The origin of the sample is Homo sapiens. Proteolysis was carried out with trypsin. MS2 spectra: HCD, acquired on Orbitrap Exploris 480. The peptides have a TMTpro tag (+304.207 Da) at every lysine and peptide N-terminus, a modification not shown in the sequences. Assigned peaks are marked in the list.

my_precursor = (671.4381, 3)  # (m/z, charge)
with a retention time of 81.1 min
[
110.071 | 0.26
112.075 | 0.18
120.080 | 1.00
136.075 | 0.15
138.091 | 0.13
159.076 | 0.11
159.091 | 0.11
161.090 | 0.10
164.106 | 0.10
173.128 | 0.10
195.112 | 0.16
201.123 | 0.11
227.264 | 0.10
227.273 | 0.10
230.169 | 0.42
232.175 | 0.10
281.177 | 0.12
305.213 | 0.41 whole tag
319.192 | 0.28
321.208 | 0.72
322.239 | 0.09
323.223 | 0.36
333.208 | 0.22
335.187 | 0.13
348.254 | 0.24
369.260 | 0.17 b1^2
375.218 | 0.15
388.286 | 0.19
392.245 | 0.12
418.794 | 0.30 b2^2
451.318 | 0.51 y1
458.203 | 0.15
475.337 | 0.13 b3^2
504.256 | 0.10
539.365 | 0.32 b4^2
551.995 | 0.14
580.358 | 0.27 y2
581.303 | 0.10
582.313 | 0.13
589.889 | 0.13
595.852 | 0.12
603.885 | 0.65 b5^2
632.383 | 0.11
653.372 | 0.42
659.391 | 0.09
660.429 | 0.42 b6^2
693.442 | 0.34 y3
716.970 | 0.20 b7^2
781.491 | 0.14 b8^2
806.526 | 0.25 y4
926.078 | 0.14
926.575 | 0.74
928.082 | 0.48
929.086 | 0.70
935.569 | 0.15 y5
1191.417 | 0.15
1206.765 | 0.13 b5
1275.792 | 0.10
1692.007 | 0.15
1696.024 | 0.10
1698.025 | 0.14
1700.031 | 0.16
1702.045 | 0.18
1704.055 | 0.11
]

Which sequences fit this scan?
* KVLQEILEK | 99%

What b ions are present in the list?
b1, b2, b3, b4, b5, b6, b7 and b8.

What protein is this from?
YEATS domain-containing protein 2 (YEATS2, Q9ULM3), residues 1203 to 1211.